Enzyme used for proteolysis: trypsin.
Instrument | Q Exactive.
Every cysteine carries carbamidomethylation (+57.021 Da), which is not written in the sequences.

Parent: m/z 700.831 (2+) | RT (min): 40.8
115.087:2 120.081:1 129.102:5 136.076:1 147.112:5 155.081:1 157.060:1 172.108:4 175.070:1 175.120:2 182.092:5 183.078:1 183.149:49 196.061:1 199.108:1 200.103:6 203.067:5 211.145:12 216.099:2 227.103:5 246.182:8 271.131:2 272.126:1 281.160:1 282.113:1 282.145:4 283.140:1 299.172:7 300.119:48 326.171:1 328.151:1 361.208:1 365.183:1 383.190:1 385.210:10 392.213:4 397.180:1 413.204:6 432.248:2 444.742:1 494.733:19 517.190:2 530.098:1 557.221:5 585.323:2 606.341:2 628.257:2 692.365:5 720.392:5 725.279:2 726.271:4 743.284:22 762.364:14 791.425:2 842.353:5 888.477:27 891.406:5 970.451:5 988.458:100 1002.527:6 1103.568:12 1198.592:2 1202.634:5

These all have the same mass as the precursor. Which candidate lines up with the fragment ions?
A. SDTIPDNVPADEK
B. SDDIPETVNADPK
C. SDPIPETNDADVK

SDPIPETNDADVK, option C. b and y ions matched: 3 for A, 3 for B and 12 for C.

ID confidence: very high, 99%
Explained peaks:
147.11 y1
246.18 y2
361.21 y3
432.25 y4
762.36 y7
891.41 y8
988.46 y9
494.73 y9++
1198.59 y11
203.07 b2
300.12 b3
413.20 b4
129.10 y1-H2O
970.45 y9-H2O
175.07 a2
272.13 a3
385.21 a4
183.15 int(PI-CO)
199.11 int(PE-CO)
211.15 int(PI)
216.10 int(TN)
227.10 int(PE)
326.17 int(DPI)
328.15 int(PET)
557.22 int(PETND)
628.26 int(PETNDA)